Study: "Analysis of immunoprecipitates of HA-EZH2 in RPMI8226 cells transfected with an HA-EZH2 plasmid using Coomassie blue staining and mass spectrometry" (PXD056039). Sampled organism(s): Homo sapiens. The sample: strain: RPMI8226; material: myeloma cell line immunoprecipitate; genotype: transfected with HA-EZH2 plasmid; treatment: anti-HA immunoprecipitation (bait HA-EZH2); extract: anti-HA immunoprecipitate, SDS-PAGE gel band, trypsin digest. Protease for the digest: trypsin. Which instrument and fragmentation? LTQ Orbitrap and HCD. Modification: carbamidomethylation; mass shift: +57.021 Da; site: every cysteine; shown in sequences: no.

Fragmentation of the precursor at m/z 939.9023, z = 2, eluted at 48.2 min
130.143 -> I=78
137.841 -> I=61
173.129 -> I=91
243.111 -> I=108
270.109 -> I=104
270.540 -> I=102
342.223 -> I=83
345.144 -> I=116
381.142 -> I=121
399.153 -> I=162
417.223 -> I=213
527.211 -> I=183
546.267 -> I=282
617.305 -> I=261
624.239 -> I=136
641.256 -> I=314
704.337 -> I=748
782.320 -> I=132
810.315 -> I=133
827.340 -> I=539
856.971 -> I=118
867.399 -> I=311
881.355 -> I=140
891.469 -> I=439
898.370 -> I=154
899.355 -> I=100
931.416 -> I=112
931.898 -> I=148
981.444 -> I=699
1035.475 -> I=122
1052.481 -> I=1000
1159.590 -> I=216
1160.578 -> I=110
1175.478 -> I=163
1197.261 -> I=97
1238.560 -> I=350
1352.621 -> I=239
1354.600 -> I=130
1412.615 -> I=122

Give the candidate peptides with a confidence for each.
* [Gln->pyro-Glu]-QASEQNWANYSAEQNR 99%

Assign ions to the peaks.
243.111 -> internal QN, 270.109 -> b3, 345.144 -> internal SEQ, 381.142 -> b4-H2O, 399.153 -> b4, 417.223 -> y3, 527.211 -> b5, 546.267 -> y4, 617.305 -> y5, 641.256 -> b6, 704.337 -> y6, 810.315 -> b7-NH3, 827.340 -> b7, 867.399 -> y7, 881.355 -> b8-NH3, 898.370 -> b8, 981.444 -> y8, 1052.481 -> y9, 1175.478 -> b10, 1238.560 -> y10

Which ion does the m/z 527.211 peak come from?
The ion observed at m/z 527.211 is b5. It represents the first 5 residues (QASEQ), charge 1+.

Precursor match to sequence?
The mass error is -1.5 ppm, as the calculated m/z is 939.9037.

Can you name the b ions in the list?
b3, b4, b5, b6, b7, b8 and b10.